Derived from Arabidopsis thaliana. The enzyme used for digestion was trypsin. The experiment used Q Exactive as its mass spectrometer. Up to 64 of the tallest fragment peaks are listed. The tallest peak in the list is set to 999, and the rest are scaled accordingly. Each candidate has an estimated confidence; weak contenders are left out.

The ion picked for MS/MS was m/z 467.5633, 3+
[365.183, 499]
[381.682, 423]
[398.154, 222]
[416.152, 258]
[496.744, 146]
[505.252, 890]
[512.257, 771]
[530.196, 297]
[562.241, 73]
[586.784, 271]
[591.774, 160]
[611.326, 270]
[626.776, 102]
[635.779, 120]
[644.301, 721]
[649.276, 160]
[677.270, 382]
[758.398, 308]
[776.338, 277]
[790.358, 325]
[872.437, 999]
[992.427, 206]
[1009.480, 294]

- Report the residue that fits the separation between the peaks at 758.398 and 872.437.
  The gap equals 114.039 and corresponds to asparagine (N), which has a residue mass of 114.043.

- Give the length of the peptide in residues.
  Peptide length = 11 residues.

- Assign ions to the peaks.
  365.183: y3
512.257: y4
611.326: y5
758.398: y6
872.437: y7
505.252: y8 2+
586.784: y9 2+
644.301: y10 2+
790.358: b6
496.744: y8-NH3 2+
635.779: y10-NH3 2+
562.241: YHNF internal

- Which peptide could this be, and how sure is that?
  LDYHNFVFSMK
How sure: 99%

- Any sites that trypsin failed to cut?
  It has none.

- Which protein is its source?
  4-hydroxy-3-methylbut-2-en-1-yl diphosphate synthase (ferredoxin), chloroplastic (ISPG, F4K0E8), residues 271 to 281; it is shared, with other genes numbering 2.

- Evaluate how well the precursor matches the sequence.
  The deviation from the calculated m/z of 467.5604 is +6.1 ppm.

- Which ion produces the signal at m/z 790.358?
  The peak at m/z 790.358 is b6: the first 6 residues (LDYHNF), charge 1+.